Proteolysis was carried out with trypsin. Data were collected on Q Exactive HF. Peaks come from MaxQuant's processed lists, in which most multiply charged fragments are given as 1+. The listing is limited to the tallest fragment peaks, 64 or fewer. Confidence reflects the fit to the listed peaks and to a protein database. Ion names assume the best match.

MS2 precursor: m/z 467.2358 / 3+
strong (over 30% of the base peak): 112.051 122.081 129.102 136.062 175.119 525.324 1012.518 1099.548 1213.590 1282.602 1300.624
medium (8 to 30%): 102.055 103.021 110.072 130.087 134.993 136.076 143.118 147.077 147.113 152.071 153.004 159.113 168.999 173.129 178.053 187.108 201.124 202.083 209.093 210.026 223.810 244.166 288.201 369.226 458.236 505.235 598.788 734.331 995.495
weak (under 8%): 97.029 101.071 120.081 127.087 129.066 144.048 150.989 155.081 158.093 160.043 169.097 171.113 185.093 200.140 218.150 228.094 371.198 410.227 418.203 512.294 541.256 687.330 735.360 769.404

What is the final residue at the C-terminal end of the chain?
Arginine, symbol R.

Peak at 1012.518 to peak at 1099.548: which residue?
Observed difference: 87.030. Matching residue: serine (S). Residue mass: 87.032.

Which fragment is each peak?
175.119 [y1 +R], 369.226 [y3 +PP], 525.324 [y4 +R], 458.236 [y8++], 1012.518 [y9 +P], 1099.548 [y10 +S], 1213.590 [y11 +N], 1300.624 [y12 +S], 187.108 [b2 +VS], 158.093 [y1-NH3], 995.495 [y9-NH3], 598.788 [y11-NH3++], 1282.602 [y12-H2O], 169.097 [b2-H2O], 159.113 [a2], 185.093 [internal SP], 202.083 [internal SN]

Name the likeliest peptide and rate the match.
VSNSPSSTDRPPR, 0.99

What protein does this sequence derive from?
Calcium-channel protein CCH1 (CCH1, P50077, Saccharomyces cerevisiae), residues 158 to 170.

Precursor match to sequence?
The calculated m/z is 467.2357, so the error is +0.3 ppm.